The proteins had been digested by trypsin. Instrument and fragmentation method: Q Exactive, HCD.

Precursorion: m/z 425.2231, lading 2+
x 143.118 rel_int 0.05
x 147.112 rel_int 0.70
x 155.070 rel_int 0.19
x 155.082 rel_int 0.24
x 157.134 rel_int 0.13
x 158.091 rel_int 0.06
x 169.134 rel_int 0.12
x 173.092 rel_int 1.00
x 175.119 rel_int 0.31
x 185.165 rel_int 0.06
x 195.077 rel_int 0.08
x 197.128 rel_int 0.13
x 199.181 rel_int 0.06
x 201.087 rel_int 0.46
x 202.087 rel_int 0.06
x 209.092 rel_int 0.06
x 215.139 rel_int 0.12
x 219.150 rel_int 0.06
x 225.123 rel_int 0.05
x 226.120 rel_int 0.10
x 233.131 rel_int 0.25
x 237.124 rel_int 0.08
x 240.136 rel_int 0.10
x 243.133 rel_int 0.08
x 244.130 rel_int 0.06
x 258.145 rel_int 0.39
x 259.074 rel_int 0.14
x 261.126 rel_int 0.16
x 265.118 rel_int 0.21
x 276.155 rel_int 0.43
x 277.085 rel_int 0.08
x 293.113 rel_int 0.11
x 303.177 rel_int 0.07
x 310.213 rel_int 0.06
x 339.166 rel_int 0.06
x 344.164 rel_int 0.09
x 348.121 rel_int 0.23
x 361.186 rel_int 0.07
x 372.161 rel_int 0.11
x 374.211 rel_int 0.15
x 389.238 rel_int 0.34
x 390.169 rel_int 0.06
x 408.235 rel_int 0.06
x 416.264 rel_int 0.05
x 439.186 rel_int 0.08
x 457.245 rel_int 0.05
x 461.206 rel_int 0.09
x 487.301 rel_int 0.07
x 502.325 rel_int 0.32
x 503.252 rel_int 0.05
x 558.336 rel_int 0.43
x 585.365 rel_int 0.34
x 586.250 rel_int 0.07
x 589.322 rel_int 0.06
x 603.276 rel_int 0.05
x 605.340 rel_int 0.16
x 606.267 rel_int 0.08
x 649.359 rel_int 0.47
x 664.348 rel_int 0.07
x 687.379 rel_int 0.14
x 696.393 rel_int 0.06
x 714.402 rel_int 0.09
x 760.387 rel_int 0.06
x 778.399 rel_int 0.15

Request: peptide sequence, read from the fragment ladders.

From precursor m/z 425.2231 and charge 2+, the neutral mass comes to 848.432 Da.

y series read C-terminus first; origin at water plus a proton (19.018):
y1 147.112: +128.094 = K
y2 276.155: +129.043 = E
y3 389.238: +113.083 = L/I
y4 502.325: +113.087 = L/I
y5 649.359: +147.034 = M(+15.99)
y6 778.399: +129.040 = E
Final y -> MH+: 71.04 = A

b series, read from the N-terminus, starting from a proton (1.007):
b2 201.087: +200.080 = possibly A + E (order not shown)
b3 348.121: +147.034 = M(+15.99)
b4 461.206: +113.085 = L/I
From the last b ion up to MH+ less water: 370.22 = a stretch of undetermined residues

AEM(+15.99)IIEK, calculated mass 848.431 Da, is the peptide that was matched. Caveat: nothing in these steps tells L from I.

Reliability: almost certain, 99%
Fragment annotation: 147.112 y1, 173.092 a2, 201.087 b2, 215.139 internal IE-CO, 225.123 internal IE-H2O, 233.131 internal M(+15.99)I-CO, 243.133 internal IE, 258.145 y2-H2O, 259.074 internal EM(+15.99)-H2O, 261.126 internal M(+15.99)I, 276.155 y2, 277.085 internal EM(+15.99), 348.121 b3, 372.161 internal EM(+15.99)I-H2O, 374.211 internal M(+15.99)II, 389.238 y3, 390.169 internal EM(+15.99)I, 461.206 b4, 502.325 y4, 503.252 internal EM(+15.99)II, 649.359 y5, 714.402 y6-CH4SO, 760.387 y6-H2O, 778.399 y6